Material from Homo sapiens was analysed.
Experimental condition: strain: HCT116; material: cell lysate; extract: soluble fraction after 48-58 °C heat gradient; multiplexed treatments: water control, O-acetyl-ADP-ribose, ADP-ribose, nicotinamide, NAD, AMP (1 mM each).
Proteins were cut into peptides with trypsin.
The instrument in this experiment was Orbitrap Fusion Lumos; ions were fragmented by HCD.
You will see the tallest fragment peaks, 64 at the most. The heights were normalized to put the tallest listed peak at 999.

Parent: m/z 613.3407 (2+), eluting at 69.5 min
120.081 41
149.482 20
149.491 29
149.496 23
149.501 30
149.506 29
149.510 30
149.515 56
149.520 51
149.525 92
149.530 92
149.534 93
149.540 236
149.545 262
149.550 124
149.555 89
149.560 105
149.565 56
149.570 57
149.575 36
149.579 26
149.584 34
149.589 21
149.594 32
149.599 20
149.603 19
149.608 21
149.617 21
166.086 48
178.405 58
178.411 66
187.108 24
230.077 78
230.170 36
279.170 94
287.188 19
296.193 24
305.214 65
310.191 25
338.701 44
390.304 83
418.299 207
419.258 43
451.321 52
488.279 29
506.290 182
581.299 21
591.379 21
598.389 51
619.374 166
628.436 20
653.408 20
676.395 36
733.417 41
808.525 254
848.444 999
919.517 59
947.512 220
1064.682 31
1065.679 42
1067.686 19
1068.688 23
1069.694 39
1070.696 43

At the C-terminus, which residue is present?
Phenylalanine, written F.

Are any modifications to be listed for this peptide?
Yes. To report: a TMTpro tag on the N-terminus.

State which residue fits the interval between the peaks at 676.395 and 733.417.
Taking the difference yields 57.022, in agreement with glycine (G), residue mass 57.021.

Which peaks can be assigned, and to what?
166.09 [y1 +F]; 279.17 [y2 +L]; 419.26 [b1 +[+304.2071]-N]; 506.29 [b2 +S]; 619.37 [b3 +L]; 676.40 [b4 +G]; 733.42 [b5 +G]; 848.44 [b6 +D]; 947.51 [b7 +V]; 488.28 [b2-H2O]; 591.38 [a3]; 919.52 [a7]; 230.08 [internal GGD]; 120.08 [imm(F)]; 305.21 [cleaved tag]

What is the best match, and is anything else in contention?
[+304.2071]-NSLGGDVLF
Reliability: 99%

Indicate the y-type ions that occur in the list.
y1 and y2.

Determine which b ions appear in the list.
b1, b2, b3, b4, b5, b6 and b7.

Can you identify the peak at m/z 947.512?
m/z 947.512 is labelled b7, which refers to the first 7 residues (NSLGGDV), charge 1+.